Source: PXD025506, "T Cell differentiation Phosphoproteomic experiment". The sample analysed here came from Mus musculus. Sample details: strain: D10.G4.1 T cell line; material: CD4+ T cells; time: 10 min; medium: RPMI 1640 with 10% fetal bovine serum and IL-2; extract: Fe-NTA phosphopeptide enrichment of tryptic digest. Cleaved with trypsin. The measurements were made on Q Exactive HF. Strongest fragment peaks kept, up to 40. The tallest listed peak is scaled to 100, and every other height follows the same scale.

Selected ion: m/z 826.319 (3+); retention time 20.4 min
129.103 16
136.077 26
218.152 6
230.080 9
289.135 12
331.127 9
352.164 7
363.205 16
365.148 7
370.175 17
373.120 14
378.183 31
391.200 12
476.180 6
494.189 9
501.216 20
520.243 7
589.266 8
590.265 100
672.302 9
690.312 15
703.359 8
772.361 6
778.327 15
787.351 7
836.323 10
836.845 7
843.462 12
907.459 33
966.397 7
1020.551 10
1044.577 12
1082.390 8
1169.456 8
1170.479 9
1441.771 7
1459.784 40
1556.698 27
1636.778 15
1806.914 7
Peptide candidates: {"GGDYTLTPGSQS[Phospho]SEM[Oxidation]S[Phospho]LPDC[Carbamidomethyl]KA": "unlikely", "GGDYTLTPGSQSS[Phospho]EM[Oxidation]S[Phospho]LPDC[Carbamidomethyl]KA": "unlikely", "GGDYTLTPGS[Phospho]QSSEM[Oxidation]S[Phospho]LPDC[Carbamidomethyl]KA": "unlikely", "GGDYTLT[Phospho]PGSQSSEM[Oxidation]S[Phospho]LPDC[Carbamidomethyl]KA": "unlikely"}
The fragments leave the site open.
Ion assignments, assuming the first: 218.15 = y2, 378.18 = y3, 590.27 = y5, 703.36 = y6, 230.08 = b3, 494.19 = b5, 772.36 = y7-H3PO4, 1169.46 = y10-CH4SO, 836.32 = y15-H3PO4 2+, 476.18 = b5-H2O, 589.27 = b6-H2O, 690.31 = b7-H2O, 370.18 = internal PGSQ, 373.12 = internal PDC[Carbamidomethyl], 501.22 = internal PDC[Carbamidomethyl]K, 136.08 = imm(Y)